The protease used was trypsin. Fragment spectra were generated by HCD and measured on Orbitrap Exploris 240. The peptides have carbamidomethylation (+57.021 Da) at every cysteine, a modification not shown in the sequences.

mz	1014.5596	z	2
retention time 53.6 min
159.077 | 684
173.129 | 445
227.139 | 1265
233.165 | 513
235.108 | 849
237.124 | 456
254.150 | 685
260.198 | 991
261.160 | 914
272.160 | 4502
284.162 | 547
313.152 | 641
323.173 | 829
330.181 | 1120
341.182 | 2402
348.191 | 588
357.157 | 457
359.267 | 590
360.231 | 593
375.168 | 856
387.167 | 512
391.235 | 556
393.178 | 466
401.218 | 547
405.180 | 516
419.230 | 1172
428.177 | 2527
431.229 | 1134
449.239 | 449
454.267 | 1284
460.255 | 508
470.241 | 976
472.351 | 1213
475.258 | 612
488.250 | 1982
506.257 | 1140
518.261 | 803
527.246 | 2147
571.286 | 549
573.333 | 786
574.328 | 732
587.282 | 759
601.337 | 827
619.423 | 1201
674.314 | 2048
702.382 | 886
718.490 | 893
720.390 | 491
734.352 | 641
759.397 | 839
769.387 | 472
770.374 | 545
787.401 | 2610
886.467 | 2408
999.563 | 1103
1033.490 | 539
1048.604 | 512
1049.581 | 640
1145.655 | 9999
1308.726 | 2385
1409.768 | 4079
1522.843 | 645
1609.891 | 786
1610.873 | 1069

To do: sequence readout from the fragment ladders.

In neutral form, the 2+ precursor at m/z 1014.5596 has a mass of 2027.105 Da.

y series, reading in from the C-terminus, initial value water plus a proton (19.018):
y2 260.198: +241.180 = maybe K + L/I; order not shown
y3 359.267: +99.069 = V
y4 472.351: +113.084 = L/I
y5 619.423: +147.072 = F
y6 718.490: +99.067 = V
y? 1048.604: +330.114 = an unresolved gap
y? 1145.655: +97.051 = P
y? 1308.726: +163.071 = Y
y? 1409.768: +101.042 = T
y? 1522.843: +113.075 = L/I
y? 1609.891: +87.048 = S
Whole peptide (MH+) minus the last y ion: 418.22 = an unresolved gap

b ions, from the N-terminus, starting at a proton (1.007):
b2 159.077: +158.070 = maybe A + S, or G + T; order not shown
b3 272.160: +113.083 = L/I
b4 419.230: +147.070 = F
b5 506.257: +87.027 = S
b7 720.390: +214.133 = maybe L/I + T; order not shown

Together the steps give [158.070]LFSLTYP[330.114]VFLV[241.180], with each open stretch written as its mass. L = Leu or Ile.

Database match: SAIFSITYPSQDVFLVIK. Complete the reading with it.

158.070 = SA (calculated 158.069)
330.114 = SQD (calculated 330.118)
241.180 = IK (calculated 241.179)
Its calculated mass is 2027.098 Da, and the precursor gives 2027.105.

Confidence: 0.99
Fragment assignments: 159.077 is b2, 233.165 is int(IF-28), 235.108 is int(FS), 254.150 is b3-18, 260.198 is y2, 261.160 is int(IF), 272.160 is b3, 313.152 is int(PSQ), 330.181 is int(IFS-18), 348.191 is int(IFS), 359.267 is y3, 360.231 is int(VFL), 391.235 is a4, 401.218 is b4-18, 419.230 is b4, 428.177 is int(PSQD), 449.239 is int(FSIT), 472.351 is y4, 475.258 is int(ITYP), 488.250 is b5-18, 506.257 is b5, 527.246 is int(PSQDV), 573.333 is y10^2, 601.337 is b6-18, 619.423 is y5, 674.314 is int(PSQDVF), 702.382 is b7-18, 718.490 is y6, 720.390 is b7, 1048.604 is y9, 1145.655 is y10, 1308.726 is y11, 1409.768 is y12, 1522.843 is y13, 1609.891 is y14